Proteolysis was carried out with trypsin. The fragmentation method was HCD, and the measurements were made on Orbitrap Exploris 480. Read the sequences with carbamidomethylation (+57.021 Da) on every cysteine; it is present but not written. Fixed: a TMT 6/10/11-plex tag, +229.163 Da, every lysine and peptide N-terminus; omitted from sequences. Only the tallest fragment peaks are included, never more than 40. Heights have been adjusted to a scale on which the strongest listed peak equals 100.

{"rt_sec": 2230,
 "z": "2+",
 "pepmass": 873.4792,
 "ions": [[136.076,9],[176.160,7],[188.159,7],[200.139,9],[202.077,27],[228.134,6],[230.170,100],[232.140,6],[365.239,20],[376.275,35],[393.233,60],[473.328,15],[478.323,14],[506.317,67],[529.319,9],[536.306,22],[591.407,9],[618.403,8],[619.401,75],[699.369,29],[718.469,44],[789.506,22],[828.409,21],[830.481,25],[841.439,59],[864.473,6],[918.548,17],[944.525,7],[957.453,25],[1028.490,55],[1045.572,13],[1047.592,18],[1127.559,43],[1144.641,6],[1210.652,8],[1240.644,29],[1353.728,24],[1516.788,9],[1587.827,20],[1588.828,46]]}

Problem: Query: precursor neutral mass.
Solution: 1744.944 Da. Working: subtract the proton mass 1.00728 from the m/z, then multiply by 2.

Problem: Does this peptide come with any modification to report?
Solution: Negative.

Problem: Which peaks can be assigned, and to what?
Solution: y1+ 376.275; y2+ 536.306; y3+ 699.369; y4+ 828.409; y5+ 957.453; y6+ 1028.490; y7+ 1127.559; y8+ 1240.644; y9+ 1353.728; b1+ 393.233; b2+ 506.317; b3+ 619.401; b4+ 718.469; b5+ 789.506; b6+ 918.548; b7+ 1047.592; b8+ 1210.652; a1+ 365.239; a2+ 478.323; a3+ 591.407; prec-H2O++ 864.473; imm(Y) 136.076; whole tag 230.170

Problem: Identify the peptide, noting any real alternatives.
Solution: YLLVAEEYCK [0.99]

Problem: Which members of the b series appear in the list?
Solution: b1, b2, b3, b4, b5, b6, b7 and b8.

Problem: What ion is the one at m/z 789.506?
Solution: Ion: b5+. m/z: 789.506. Corresponds to the first 5 residues (YLLVA), charge 1+.